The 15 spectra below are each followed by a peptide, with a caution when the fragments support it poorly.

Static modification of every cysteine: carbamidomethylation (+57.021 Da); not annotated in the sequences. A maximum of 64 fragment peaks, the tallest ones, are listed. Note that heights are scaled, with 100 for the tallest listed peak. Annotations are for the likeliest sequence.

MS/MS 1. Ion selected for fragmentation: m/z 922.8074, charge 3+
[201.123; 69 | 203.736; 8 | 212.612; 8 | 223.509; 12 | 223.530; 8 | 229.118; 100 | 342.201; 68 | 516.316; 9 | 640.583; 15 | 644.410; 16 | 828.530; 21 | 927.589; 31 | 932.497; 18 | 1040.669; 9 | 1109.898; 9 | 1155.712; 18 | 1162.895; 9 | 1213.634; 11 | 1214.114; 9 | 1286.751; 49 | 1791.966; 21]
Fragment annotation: b2+ at 229.12, a2+ at 201.12, b3+ at 342.20, y11+ at 1286.75, y8+ at 927.59, y16+ at 1791.97, y7+ at 828.53, y10+ at 1155.71, y5+ at 644.41, y4+ at 516.32, y9+ at 1040.67
Suggested sequence: DLLAGESSMAGGYDLMDIVALKVIER (0.90)

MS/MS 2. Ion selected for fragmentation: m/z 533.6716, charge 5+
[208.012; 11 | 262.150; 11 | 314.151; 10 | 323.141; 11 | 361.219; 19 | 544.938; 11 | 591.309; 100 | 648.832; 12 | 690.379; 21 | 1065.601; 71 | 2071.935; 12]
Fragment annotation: y5+ at 591.31, y6+ at 690.38, y3+ at 361.22, y2+ at 262.15
Suggested sequence: RGFGGPKPVEEGKEYDVEVTEVSR (0.60); or none of these (0.40)

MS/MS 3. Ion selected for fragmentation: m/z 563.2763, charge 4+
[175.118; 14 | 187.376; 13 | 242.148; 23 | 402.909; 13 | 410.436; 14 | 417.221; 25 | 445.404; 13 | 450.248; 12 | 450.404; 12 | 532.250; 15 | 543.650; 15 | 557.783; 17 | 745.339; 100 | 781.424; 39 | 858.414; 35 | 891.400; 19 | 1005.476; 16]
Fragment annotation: b7+ at 745.34, b8+ at 858.41, y4+ at 417.22, int. IQ at 242.15, y8+ at 891.40, y10-H2O++ at 557.78, y5+ at 532.25, y1+ at 175.12
Suggested sequence: KGLSEDDLM[Oxidation]IQLACKDANGR (0.90)

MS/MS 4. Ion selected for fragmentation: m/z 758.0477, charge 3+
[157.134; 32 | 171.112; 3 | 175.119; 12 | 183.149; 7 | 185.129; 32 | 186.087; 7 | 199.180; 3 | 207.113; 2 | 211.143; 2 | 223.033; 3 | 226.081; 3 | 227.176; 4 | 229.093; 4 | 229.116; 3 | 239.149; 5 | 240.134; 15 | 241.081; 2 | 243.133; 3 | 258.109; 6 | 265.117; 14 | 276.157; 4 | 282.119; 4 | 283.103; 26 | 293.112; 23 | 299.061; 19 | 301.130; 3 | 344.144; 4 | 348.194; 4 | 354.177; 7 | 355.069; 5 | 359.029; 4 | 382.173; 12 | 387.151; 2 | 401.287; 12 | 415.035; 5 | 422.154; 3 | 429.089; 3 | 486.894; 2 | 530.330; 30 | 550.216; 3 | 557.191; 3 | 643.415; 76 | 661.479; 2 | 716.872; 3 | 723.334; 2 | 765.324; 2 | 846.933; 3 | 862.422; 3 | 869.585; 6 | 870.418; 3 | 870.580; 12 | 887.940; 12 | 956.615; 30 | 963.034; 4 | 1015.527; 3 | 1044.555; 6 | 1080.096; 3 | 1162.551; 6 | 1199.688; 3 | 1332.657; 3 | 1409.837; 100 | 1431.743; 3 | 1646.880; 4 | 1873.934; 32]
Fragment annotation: y17+ at 1873.93, b4-NH3+ at 283.10, b5-NH3+ at 382.17, y16++ at 887.94, b2+ at 186.09, y10+ at 1162.55, y2+ at 276.16, b4-H2O+ at 282.12, y12+ at 1332.66, y13+ at 1431.74, y19++ at 1015.53, b3-NH3+ at 226.08
Suggested sequence: ANGGVVEDVVAVVNRMEGAEEK (0.90)

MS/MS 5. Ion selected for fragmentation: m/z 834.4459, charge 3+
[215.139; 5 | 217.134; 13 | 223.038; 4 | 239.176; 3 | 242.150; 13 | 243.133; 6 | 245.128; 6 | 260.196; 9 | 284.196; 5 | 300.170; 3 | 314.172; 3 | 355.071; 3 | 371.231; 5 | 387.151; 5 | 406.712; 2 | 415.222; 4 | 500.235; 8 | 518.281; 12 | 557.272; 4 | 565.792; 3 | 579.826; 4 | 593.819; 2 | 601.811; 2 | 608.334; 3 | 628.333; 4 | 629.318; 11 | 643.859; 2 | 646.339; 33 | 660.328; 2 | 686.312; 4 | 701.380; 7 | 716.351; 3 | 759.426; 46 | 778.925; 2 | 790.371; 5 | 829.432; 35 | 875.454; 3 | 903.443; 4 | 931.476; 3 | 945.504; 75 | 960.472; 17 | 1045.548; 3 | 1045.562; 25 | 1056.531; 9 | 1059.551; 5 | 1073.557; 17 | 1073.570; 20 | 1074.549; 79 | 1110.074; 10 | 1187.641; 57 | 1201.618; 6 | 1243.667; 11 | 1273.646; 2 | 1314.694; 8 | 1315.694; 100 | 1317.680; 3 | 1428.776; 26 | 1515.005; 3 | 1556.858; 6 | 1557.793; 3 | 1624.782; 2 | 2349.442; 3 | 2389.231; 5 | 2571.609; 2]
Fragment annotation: y11+ at 1315.69, y8+ at 1074.55, y7+ at 945.50, y9+ at 1187.64, y6+ at 759.43, b7+ at 829.43, y5+ at 646.34, y12+ at 1428.78, a9+ at 1045.56, b9+ at 1073.56, int. PF-CO at 217.13, int. IQ at 242.15, y4+ at 518.28, b11+ at 1243.67, y5-NH3+ at 629.32, y2+ at 260.20, b9-NH3+ at 1056.53, b12+ at 1314.69, int. IQEE at 500.24, b6+ at 701.38, int. PF at 245.13, int. LE at 243.13, int. IT at 215.14, b3+ at 284.20, int. QEE at 387.15, y3-H2O+ at 371.23, int. EWIQ at 557.27, b7++ at 415.22, y5-H2O+ at 628.33, int. WI at 300.17, int. ALE at 314.17, b10++ at 593.82, b14++ at 778.93, b7-NH3++ at 406.71
Suggested sequence: IGITCRQPFLGALEWIQEEIK (0.99)

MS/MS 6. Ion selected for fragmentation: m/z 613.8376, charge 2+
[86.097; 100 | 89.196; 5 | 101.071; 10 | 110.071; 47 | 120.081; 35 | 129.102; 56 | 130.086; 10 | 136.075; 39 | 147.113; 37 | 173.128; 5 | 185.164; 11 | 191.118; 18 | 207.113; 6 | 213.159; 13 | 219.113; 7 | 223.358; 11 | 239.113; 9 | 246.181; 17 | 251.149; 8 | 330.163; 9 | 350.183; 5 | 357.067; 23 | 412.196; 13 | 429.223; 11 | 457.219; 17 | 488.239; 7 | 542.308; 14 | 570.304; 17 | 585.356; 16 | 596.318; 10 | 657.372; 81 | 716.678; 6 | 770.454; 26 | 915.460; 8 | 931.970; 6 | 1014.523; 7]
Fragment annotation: imm. L/I at 86.10, y5+ at 657.37, y1-H2O+ at 129.10, imm. H at 110.07, y1+ at 147.11, imm. F at 120.08, y6+ at 770.45, a2+ at 191.12, y2+ at 246.18, b5+ at 570.30, b4+ at 457.22, y4-H2O+ at 542.31, int. PWQ at 412.20, a4+ at 429.22, imm. Q at 101.07, y1-NH3+ at 130.09, int. TH at 239.11, int. HL at 251.15, b2+ at 219.11
Suggested sequence: FATHLPWQVK (0.99)

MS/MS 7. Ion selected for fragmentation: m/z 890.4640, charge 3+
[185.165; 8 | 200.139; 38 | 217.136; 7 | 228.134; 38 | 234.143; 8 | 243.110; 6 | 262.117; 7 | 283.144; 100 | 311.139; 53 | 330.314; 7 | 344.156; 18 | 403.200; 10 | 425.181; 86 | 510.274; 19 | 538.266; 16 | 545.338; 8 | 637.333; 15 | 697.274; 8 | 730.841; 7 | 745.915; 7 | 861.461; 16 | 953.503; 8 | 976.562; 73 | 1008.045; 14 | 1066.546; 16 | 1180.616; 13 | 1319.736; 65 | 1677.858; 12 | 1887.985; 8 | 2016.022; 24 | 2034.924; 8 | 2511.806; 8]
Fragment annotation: a2+ at 283.14, b3+ at 425.18, y8+ at 976.56, y11+ at 1319.74, b2+ at 311.14, int. NL at 228.13, int. NL-CO at 200.14, y17-NH3+ at 2016.02, a4+ at 510.27, b4+ at 538.27, b5+ at 637.33, y14+ at 1677.86, y4+ at 545.34, int. FN at 262.12, int. QN at 243.11
Suggested sequence: YFNLVQNIDNEPFVGNFLRIEK (0.90)

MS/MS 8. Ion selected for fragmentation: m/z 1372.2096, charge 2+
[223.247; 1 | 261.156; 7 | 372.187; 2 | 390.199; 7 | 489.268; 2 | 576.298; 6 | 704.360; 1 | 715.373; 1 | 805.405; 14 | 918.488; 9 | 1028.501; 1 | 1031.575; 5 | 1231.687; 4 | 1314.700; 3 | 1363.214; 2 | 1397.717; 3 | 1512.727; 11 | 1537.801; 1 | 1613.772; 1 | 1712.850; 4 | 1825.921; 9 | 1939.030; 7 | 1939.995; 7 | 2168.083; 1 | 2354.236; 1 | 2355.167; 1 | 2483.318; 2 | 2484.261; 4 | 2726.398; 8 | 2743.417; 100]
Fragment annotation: prec+ at 2743.42, y8+ at 805.41, b15+ at 1512.73, y9+ at 918.49, b18+ at 1825.92, y4+ at 390.20, b19+ at 1939.03, y3+ at 261.16, y6+ at 576.30, y10+ at 1031.58, y12+ at 1231.69, b17+ at 1712.85, y26++ at 1314.70, b14+ at 1397.72, y4-H2O+ at 372.19, y5+ at 489.27, prec-H2O++ at 1363.21, y7+ at 704.36, b16+ at 1613.77, b7+ at 715.37, b23+ at 2354.24, b10+ at 1028.50
Suggested sequence: DTSVGVRPSENGVVDTVIITQSVEGGK (0.99)

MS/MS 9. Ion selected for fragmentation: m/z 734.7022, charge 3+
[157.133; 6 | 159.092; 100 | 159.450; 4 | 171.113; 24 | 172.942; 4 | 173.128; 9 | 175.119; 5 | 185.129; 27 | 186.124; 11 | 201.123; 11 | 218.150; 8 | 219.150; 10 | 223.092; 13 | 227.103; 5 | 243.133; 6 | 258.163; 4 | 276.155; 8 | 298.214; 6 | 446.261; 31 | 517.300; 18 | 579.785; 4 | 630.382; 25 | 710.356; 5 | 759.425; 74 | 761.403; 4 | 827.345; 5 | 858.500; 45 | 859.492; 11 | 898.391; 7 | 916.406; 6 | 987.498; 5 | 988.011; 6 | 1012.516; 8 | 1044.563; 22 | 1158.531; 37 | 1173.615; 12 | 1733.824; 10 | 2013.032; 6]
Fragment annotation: imm. W at 159.09, y7+ at 759.43, y8+ at 858.50, b11+ at 1158.53, y4+ at 446.26, int. LA at 185.13, y6+ at 630.38, int. GI at 171.11, y9+ at 1044.56, y5+ at 517.30, y10+ at 1173.62, int. SL at 201.12, int. SL-CO at 173.13, y2+ at 276.16, b9-H2O+ at 898.39, b9+ at 916.41, int. LA-CO at 157.13, int. LE at 243.13
Suggested sequence: EKAQDDAASLEWVELAGIEK (0.90)

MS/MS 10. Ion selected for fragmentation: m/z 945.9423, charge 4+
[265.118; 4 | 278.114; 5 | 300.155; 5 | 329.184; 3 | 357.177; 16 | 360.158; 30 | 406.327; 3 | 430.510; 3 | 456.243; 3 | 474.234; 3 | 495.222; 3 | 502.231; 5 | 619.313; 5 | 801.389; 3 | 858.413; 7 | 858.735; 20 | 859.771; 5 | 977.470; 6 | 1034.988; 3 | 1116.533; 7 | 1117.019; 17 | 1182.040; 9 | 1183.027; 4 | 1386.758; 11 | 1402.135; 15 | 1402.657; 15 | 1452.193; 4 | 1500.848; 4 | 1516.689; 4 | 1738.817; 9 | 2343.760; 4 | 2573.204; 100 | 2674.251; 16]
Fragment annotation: y21+ at 2573.20, b3+ at 360.16, y22+ at 2674.25, int. GGIE at 357.18, y23++ at 1402.14, y19++ at 1182.04, y14+ at 1738.82, y21+++ at 858.41, y18++ at 1116.53, y16++ at 977.47, y12+++ at 502.23, int. GIE at 300.16, int. YGG at 278.11, y13++ at 801.39, y17++ at 1034.99
Suggested sequence: VMEYGGIEVETPIMYDSKHPSMESYFNRFPAR (0.90)

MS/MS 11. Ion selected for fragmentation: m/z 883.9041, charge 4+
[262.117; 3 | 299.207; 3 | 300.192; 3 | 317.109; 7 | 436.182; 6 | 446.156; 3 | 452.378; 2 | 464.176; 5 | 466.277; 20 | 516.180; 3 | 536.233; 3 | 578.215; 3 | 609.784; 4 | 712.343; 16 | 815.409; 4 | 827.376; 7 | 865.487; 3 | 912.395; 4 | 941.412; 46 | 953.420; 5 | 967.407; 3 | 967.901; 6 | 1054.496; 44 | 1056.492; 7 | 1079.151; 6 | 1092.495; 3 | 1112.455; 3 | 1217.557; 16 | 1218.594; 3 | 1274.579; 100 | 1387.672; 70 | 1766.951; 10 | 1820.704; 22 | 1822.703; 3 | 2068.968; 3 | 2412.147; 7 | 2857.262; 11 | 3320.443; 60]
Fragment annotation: y10+ at 1274.58, y11+ at 1387.67, y27+ at 3320.44, y7+ at 941.41, y8+ at 1054.50, y3+ at 466.28, y5+ at 712.34, y9+ at 1217.56, y23+ at 2857.26, y19+ at 2412.15, y6+ at 827.38, int. SDN at 317.11, int. SDNF at 464.18, y13++ at 815.41, int. NF at 262.12, b3+ at 300.19
Suggested sequence: VISDNFNDTDYRFSNDEILGYLNDMDRYK (0.90)

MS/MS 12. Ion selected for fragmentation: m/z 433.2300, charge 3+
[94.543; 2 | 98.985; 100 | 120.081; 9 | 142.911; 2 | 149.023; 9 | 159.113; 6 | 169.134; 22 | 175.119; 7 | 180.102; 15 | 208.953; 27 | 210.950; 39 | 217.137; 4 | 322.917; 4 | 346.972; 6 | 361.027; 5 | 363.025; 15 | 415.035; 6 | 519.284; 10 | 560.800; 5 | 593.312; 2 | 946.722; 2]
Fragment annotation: y8++ at 519.28, imm. F at 120.08, y1+ at 175.12
Suggested sequence: LM[Oxidation]SVIMFERR (0.55); or none of these (0.45)

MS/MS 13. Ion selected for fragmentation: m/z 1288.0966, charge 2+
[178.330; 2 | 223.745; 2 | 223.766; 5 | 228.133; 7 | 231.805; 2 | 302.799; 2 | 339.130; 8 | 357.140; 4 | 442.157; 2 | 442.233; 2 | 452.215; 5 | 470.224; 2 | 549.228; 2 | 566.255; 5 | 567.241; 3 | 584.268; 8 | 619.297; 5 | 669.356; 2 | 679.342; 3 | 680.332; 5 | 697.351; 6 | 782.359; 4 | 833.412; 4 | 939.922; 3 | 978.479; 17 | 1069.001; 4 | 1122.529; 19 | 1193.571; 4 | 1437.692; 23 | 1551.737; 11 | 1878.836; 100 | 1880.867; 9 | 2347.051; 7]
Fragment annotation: y17+ at 1878.84, y13+ at 1437.69, y10+ at 1122.53, y8+ at 978.48, y14+ at 1551.74, b6+ at 584.27, b2+ at 228.13, b7+ at 697.35, y5+ at 619.30, b6-H2O+ at 566.26, b7-NH3+ at 680.33, y6+ at 782.36, int. PDGS at 357.14, y11+ at 1193.57, b7-H2O+ at 679.34, b6-NH3+ at 567.24, y17++ at 939.92, int. PDDN at 442.16, int. PDGSI at 470.22, a7+ at 669.36
Suggested sequence: INPDGSIPDDNPFAGSPVYSYGHR (0.90)

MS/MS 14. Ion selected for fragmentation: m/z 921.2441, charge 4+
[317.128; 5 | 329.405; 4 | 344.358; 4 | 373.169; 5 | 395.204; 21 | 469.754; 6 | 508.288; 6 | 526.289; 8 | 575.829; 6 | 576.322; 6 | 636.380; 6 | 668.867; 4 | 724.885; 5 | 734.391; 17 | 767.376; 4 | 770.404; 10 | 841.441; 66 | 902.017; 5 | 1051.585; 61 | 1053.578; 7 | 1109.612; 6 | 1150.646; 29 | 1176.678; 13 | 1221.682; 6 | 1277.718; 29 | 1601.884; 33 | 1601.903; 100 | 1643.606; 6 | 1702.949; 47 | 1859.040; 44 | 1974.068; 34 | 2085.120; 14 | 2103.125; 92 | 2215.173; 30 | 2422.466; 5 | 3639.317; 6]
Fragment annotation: y14+ at 1601.90, y19+ at 2103.13, b8+ at 841.44, b10+ at 1051.59, y15+ at 1702.95, y17+ at 1859.04, y18+ at 1974.07, y11+ at 1277.72, b11+ at 1150.65, y3+ at 395.20, y10+ at 1176.68, b7+ at 770.40, b10++ at 526.29, y4+ at 508.29, b9++ at 469.75, b11++ at 575.83, b12+ at 1221.68, y5+ at 636.38, int. ANM at 317.13, int. DGVT at 373.17, b14-H2O++ at 724.89
Suggested sequence: KVANEIDAPLVANMIEDGVTPNLTGQELLKLGYR (0.90)

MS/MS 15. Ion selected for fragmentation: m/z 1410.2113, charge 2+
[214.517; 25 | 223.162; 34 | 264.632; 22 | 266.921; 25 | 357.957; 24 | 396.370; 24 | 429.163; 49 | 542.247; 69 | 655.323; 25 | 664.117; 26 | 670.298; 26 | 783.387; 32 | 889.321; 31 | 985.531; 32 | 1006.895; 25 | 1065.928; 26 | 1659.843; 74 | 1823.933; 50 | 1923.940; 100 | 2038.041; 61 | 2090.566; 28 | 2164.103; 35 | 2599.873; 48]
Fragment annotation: y18+ at 1923.94, y16+ at 1659.84, int. PDSEI at 542.25, int. PDSE at 429.16, y9+ at 985.53, b8+ at 783.39, b7+ at 670.30, int. PDSEII at 655.32
Suggested sequence: GIAPDSEIITYCGSVGTLSGLAYYALK (0.60); or none of these (0.40)

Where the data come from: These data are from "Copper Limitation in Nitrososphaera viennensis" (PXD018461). The sample was prepared from Nitrososphaera viennensis EN76. Biomass filtered, bead-beating lysis, TRIzol protein extraction, methanol/acetone wash, in-solution Lys-C/trypsin digestion, desalting; 0.5 µg peptides on EASY-Spray C18, label-free DDA HCD on Q Exactive Plus. Digestion of the proteins employed trypsin. These spectra were measured on Q Exactive Plus. These are deconvoluted peaks, so an ion of higher charge, the precursor included, can appear at its 1+ m/z.